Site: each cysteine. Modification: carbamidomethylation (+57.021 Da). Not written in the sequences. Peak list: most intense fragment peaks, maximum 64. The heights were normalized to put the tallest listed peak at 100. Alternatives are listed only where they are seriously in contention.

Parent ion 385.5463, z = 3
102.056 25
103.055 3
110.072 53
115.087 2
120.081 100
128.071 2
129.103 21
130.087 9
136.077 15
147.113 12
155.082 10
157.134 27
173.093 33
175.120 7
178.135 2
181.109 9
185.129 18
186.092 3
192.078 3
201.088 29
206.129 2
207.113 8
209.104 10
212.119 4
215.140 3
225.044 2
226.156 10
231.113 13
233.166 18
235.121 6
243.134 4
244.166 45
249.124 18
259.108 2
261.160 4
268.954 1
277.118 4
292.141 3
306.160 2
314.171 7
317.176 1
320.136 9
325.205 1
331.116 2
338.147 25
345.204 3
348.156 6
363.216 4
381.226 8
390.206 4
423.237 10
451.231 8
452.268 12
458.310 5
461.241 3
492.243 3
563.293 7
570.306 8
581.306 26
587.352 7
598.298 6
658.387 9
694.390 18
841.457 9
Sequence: IAEFLEAHPK
Confidence in the match: 0.99
Alternative assignments: none close
Precursor mass error: +3.4 ppm; Explained intensity: 80%; Backbone bonds with an ion: 7 of 9; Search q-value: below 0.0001; Precursor neutral mass: 1153.617 Da; Residues whose order the peaks leave open: I1-A2, E6-A7
Peak annotations:
102.056  imm. E
110.072  imm. H
120.081  imm. F
129.103  y1-H2O
130.087  y1-NH3
147.113  y1
157.134  a2
173.093  int. AE-CO
181.109  int. AH-CO
185.129  b2
201.088  int. AE
209.104  int. AH
215.140  int. LE-CO
226.156  y2-H2O
233.166  int. FL-CO
235.121  int. HP
243.134  int. LE
244.166  y2
249.124  int. EF-CO
259.108  int. EF-H2O
261.160  int. FL
277.118  int. EF
314.171  b3
320.136  int. EAH-H2O
338.147  int. EAH
348.156  int. AEF
363.216  y3-H2O
381.226  y3
390.206  int. EFL
451.231  int. LEAH
461.241  b4
563.293  y5-H2O
581.306  y5
694.390  y6
841.457  y7

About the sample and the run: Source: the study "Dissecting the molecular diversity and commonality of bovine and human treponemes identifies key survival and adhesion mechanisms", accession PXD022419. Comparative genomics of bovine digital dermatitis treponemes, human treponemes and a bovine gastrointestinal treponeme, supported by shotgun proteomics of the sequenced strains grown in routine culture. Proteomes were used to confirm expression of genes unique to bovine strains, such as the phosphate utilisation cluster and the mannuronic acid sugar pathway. The peptides come from proteins digested with trypsin. What were the spectra measured on? Q Exactive.